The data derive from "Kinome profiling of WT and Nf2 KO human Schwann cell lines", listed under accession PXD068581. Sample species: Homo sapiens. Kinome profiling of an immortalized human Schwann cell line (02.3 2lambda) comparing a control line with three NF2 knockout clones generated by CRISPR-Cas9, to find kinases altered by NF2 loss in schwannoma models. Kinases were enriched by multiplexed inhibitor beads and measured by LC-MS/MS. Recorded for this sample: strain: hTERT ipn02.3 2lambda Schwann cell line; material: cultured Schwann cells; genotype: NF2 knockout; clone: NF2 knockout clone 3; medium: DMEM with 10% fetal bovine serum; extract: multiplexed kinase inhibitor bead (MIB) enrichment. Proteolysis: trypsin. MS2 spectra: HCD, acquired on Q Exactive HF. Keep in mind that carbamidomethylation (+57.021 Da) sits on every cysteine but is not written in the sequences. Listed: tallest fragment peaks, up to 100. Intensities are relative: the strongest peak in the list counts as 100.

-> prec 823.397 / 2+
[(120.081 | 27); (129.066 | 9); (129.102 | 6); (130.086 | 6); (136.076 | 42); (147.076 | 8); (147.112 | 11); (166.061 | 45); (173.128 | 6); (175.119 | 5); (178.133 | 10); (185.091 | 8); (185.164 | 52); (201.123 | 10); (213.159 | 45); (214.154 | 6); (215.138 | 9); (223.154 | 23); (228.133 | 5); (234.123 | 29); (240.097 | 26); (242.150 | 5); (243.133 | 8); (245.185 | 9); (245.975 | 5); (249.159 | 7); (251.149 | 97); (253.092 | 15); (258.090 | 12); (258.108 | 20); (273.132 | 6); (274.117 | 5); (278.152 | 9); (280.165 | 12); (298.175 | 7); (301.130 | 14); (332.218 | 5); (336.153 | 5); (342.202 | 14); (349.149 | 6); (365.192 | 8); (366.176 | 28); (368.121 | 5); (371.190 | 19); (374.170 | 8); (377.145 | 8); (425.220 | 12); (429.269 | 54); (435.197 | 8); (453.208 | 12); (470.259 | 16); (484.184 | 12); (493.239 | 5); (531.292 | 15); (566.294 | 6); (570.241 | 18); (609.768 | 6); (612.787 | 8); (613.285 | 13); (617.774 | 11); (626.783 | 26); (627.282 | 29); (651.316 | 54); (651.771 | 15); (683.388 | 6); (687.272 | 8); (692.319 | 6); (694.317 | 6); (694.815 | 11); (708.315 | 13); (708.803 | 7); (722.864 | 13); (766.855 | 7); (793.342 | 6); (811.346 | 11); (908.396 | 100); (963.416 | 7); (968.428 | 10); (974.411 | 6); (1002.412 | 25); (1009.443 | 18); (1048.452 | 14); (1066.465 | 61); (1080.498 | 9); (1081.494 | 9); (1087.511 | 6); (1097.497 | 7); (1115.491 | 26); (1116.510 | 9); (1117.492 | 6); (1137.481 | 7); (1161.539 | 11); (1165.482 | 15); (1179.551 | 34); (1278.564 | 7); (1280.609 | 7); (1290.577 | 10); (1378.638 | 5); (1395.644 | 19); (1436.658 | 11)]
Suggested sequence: LHDSISEEGFHYLV [99%]
Mods: none
Elemental formula: C75H108N18O24
Share of listed intensity explained: 30%
Bond coverage: 9 of 13
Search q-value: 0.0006
Precursor neutral mass: 1644.779 Da
Cleavage: one end was not made by the enzyme
What each peak is:
y4	531.29
y9	1080.50
y11	1280.61
y12	1395.64
y13(2+)	766.86
b2	251.15
b3	366.18
b4	453.21
b5	566.29
b9	968.43
b10	1115.49
b11(2+)	626.78
b12(2+)	708.32
y2-H2O	213.16
b4-H2O	435.20
b10-H2O	1097.50
b11-H2O(2+)	617.77
a2	223.15
a10	1087.51
immonium F	120.08
immonium Y	136.08
b11(2+) iso1	627.28
y9 iso1	1081.49